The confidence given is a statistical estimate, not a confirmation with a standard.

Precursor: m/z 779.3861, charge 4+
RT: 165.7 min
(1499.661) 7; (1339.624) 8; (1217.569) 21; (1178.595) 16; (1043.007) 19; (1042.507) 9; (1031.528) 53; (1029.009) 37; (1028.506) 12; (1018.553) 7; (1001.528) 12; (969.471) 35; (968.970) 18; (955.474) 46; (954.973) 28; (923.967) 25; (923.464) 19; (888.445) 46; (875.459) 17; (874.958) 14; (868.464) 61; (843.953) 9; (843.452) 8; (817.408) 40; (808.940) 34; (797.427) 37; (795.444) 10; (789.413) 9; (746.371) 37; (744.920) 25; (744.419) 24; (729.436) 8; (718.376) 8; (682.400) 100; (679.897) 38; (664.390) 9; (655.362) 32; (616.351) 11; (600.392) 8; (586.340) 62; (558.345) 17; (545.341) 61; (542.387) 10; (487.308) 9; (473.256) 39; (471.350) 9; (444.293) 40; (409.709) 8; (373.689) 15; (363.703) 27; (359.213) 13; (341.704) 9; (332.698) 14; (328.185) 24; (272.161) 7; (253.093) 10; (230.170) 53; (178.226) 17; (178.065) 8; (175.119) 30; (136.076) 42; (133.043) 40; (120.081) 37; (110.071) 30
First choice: (tmt)-EGGLC(cam)AALK(tmt)EEC(cam)C(cam)FYADHTGLVR
Est. probability: 65%
Other contenders: (tmt)-EGGLC(cam)AALK(tmt)EEC(cam)C(cam)FYADHTGIVR (confidence 35%)
Neutral mass: 3113.515 Da
Identified fragments under the best match: 110.07 is immonium H | 120.08 is immonium F | 133.04 is immonium C(cam) | 136.08 is immonium Y | 175.12 is y1 | 230.17 is cleaved tag | 253.09 is internal-DH | 272.16 is internal-TGL | 332.70 is y6-H2O++ | 341.70 is y6++ | 359.21 is b1 | 444.29 is y4 | 471.35 is internal-LK(tmt) | 473.26 is b3 | 487.31 is internal-K(tmt)E | 542.39 is internal-ALK(tmt) | 545.34 is y5 | 558.35 is a4 | 586.34 is b4 | 600.39 is internal-LK(tmt)E | 616.35 is internal-K(tmt)EE | 664.39 is y6-H2O | 679.90 is b9++ | 682.40 is y6 | 718.38 is a5 | 729.44 is internal-LK(tmt)EE | 744.42 is b10++ | 744.92 is b10++ isotope | 746.37 is b5 | 789.41 is a6 | 797.43 is y7 | 808.94 is b11++ | 817.41 is b6 | 868.46 is y8 | 888.45 is b7 | 968.97 is b13++ | 969.47 is b13++ isotope | 1001.53 is b8 | 1031.53 is y9 | 1042.51 is b14++ | 1043.01 is b14++ isotope | 1178.60 is y10

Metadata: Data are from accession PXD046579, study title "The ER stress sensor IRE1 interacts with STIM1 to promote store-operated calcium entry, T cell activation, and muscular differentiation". Taxonomy: Mus musculus. Recorded for this sample: strain: mouse embryonic fibroblasts; material: cells; medium: 25 mM glucose medium; extract: Fe-NTA phosphopeptide enrichment; mixed genotypes: IRE1 knockout and IRE1 knockout with IRE1-HA re-expression. Digest: trypsin. How were the spectra acquired? On Orbitrap Fusion Lumos, using HCD.